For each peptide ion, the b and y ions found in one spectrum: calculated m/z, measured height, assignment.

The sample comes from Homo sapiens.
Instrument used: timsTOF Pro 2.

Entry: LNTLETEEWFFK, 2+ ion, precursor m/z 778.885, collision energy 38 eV
{294.181, 28%} (y2)
{329.182, 100%} (b3)
{441.250, 30%} (y3)
{627.329, 29%} (y4)
{756.372, 32%} (y5)
{885.414, 62%} (y6)
{986.462, 13%} (y7)
{1115.504, 33%} (y8)
{1116.521, 55%} (b9)
{1228.589, 40%} (y9)
{1263.589, 32%} (b10)
{1329.636, 16%} (y10)
{1443.679, 15%} (y11)

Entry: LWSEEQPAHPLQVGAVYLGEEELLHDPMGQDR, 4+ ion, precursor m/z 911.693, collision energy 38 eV
{300.171, 100%} (b2)
{645.288, 32%} (b5)
{703.319, 54%} (y6)
{773.346, 71%} (b6)
{784.854, 75%} (y13^2)
{1078.495, 53%} (b9)
{1114.536, 94%} (y20^2)
{1178.566, 30%} (y21^2)
{1310.616, 78%} (y11)

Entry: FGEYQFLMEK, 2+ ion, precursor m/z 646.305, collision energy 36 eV
{334.140, 32%} (b3)
{407.196, 30%} (y3)
{520.280, 100%} (y4)
{795.407, 34%} (y6)
{958.470, 5%} (y7)
{1016.455, 37%} (b8)
{1144.534, 23%} (y9)

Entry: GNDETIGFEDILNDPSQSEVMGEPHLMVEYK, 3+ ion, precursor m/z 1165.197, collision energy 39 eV
{416.141, 94%} (b4)
{630.273, 69%} (b6)
{667.318, 61%} (y11^2)
{1152.038, 72%} (y20^2)
{1266.093, 100%} (y22^2)
{1432.660, 65%} (y25^2)

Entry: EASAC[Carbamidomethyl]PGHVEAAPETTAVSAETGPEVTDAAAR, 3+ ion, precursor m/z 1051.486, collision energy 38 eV
{503.257, 57%} (y5)
{519.187, 77%} (b5)
{604.305, 59%} (y6)
{616.240, 60%} (b6)
{703.373, 85%} (y7)
{832.416, 28%} (y8)
{840.370, 67%} (b17^2)
{889.904, 85%} (b18^2)
{929.469, 54%} (y9)
{933.420, 100%} (b19^2)
{986.490, 27%} (y10)
{986.977, 70%} (y20^2)
{1033.460, 51%} (b21^2)
{1083.984, 24%} (b22^2)
{1087.538, 65%} (y11)
{1112.495, 68%} (b23^2)
{1180.505, 24%} (b12)
{1216.580, 50%} (y12)
{1287.618, 41%} (y13)
{1374.650, 99%} (y14)
{1397.651, 83%} (y28^2)

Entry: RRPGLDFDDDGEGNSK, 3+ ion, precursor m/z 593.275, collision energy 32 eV
{348.201, 100%} (b6^2)
{405.209, 38%} (y4)
{715.818, 74%} (b13^2)
{772.840, 72%} (b14^2)
{821.327, 40%} (y8)
{1083.422, 55%} (y10)

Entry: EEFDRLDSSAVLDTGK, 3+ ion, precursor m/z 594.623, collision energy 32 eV
{305.182, 77%} (y3)
{316.684, 95%} (y6^2)
{420.209, 82%} (y4)
{533.293, 22%} (y5)
{540.236, 55%} (b9^2)
{632.361, 68%} (y6)
{688.854, 68%} (y13^2)
{703.398, 64%} (y7)
{762.389, 100%} (y14^2)
{790.430, 39%} (y8)
{826.910, 90%} (y15^2)
{905.400, 49%} (b7)
{1105.573, 75%} (y11)

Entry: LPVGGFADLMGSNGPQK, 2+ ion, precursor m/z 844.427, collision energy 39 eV
{211.144, 76%} (b2)
{275.171, 51%} (y2)
{310.213, 67%} (b3)
{367.234, 50%} (b4)
{424.255, 81%} (b5)
{429.246, 60%} (y4)
{543.289, 37%} (y5)
{571.324, 83%} (b6)
{630.321, 9%} (y6)
{642.361, 58%} (b7)
{687.342, 100%} (y7)
{757.388, 34%} (b8)
{818.383, 51%} (y8)
{870.472, 50%} (b9)
{931.467, 46%} (y9)
{1001.512, 37%} (b10)
{1117.531, 40%} (y11)
{1264.599, 8%} (y12)
{1321.620, 41%} (y13)
{1378.642, 22%} (y14)

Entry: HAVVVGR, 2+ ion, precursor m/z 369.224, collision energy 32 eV
{209.103, 70%} (b2)
{232.140, 54%} (y2)
{308.172, 67%} (b3)
{331.209, 50%} (y3)
{430.277, 77%} (y4)
{529.346, 63%} (y5)
{600.383, 100%} (y6)

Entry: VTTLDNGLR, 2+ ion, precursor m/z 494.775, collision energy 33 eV
{288.203, 73%} (y2)
{345.224, 100%} (y3)
{459.267, 37%} (y4)
{574.294, 43%} (y5)
{687.378, 33%} (y6)
{788.426, 31%} (y7)
{889.474, 29%} (y8)